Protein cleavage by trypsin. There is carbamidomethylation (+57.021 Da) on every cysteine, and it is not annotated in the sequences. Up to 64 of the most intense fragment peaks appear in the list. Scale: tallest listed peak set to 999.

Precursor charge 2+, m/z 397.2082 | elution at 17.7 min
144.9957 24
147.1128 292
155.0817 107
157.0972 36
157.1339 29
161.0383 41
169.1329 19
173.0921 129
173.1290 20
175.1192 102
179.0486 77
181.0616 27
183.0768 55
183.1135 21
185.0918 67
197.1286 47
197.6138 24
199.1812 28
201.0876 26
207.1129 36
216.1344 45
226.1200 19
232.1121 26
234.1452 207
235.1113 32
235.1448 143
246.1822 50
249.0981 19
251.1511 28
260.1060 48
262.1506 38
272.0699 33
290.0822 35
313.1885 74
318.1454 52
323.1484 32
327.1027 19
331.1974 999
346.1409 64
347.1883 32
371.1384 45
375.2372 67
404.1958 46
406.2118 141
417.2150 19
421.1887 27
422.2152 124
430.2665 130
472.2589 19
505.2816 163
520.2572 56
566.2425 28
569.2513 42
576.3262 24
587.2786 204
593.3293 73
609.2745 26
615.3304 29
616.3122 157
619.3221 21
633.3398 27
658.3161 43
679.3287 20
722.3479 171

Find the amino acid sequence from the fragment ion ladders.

For the precursor at m/z 397.2082 in charge state 2+, the neutral mass is 792.402 Da.

y ladder as read from the C-terminus, with water plus a proton (19.018) as the base:
y1 147.1128: +128.0950 = K
y2 234.1452: +87.0324 = S
y3 331.1974: +97.0522 = P
y4 430.2665: +99.0691 = V
y5 593.3293: +163.0628 = Y
From the last y ion to the whole peptide (MH+): 200.08 = a gap that could be A + E

These steps get as far as [200.08 Da]YVPSK, leaving the gaps open.

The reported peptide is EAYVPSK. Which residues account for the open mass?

EA accounts for the 200.08 gap (calc. 200.080).
The whole peptide comes to 792.402 Da, against 792.402 measured.

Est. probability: 99%
Assignments: y1+ +K at 147.1128, y2+ +S at 234.1452, y3+ +P at 331.1974, y4+ +V at 430.2665, y5+ +Y at 593.3293, b2+ +EA at 201.0876, y2-H2O+ at 216.1344, y3-H2O+ at 313.1885, b2-H2O+ at 183.0768, b3-H2O+ at 346.1409, a2+ at 173.0921, internal PS-CO at 157.0972, internal VP-CO at 169.1329, internal PS at 185.0918, internal VP at 197.1286